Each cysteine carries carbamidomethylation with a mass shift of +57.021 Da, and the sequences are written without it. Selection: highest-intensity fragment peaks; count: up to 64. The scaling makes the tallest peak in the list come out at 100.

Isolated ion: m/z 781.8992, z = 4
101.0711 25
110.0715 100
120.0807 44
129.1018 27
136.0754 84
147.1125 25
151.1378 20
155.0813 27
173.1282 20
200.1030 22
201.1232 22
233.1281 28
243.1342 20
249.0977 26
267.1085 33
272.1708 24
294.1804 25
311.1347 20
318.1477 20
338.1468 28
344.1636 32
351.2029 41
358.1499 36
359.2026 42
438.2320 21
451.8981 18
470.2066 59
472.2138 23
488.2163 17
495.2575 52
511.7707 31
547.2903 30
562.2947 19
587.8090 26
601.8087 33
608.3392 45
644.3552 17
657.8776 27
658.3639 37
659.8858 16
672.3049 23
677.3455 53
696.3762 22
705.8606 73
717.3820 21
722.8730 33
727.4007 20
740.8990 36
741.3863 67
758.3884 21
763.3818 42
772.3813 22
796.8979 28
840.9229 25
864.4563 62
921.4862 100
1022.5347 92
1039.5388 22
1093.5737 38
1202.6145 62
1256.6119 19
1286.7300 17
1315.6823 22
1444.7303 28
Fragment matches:
imm. H	110.0715
y9	921.4862
y10	1022.5347
imm. Y	136.0754
y14^2	705.8606
y15^2	741.3863
y8	864.4563
b11	1202.6145
y13^2	677.3455
y3	359.2026
y11	1093.5737
b11^2	601.8087
b13^2	722.8730
y10^2	511.7707
y11^2	547.2903
y16-NH3^2	796.8979
b13	1444.7303
internal GP	155.0813
imm. Q	101.0711
y17^2	840.9229
y2	272.1708
b10	1039.5388
internal AQ	200.1030
b2	201.1232
y6	696.3762
b12	1315.6823
b14^2	758.3884
b6	727.4007
internal LE	243.1342
a2	173.1282
y13^3	451.8981
Putative peptide: LSLQERPAGSYLEAQAGPYATGPASHISPR
Match probability: 0.99
Formula: C137H214N40O44; Monoisotopic mass: 3123.5738 Da; Precursor mass error: -1.9 ppm; Explained intensity: 57%; Bonds covered: 17 of 29; Taxon: Homo sapiens; Precursor neutral mass: 3123.568 Da; Order not shown by the fragments: L1-S2, L3-R6, P7-S10, P18-Y19, P23-A24, S25-I27, P29-R30

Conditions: The sample was taken from Homo sapiens. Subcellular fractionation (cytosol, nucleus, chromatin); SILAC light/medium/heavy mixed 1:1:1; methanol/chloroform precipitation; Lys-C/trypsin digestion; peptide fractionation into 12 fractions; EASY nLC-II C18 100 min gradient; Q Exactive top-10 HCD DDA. The sample: material: cultured cells; method: SILAC triplex (light, medium, heavy), Q Exactive HCD DDA; mixed cell types: embryonic stem cells, embryonic stem cell-derived MSC, bone marrow-derived MSC; extract: cytosolic protein fraction; fraction: 8. Proteins were digested with trypsin. Ion dissociation was performed by HCD.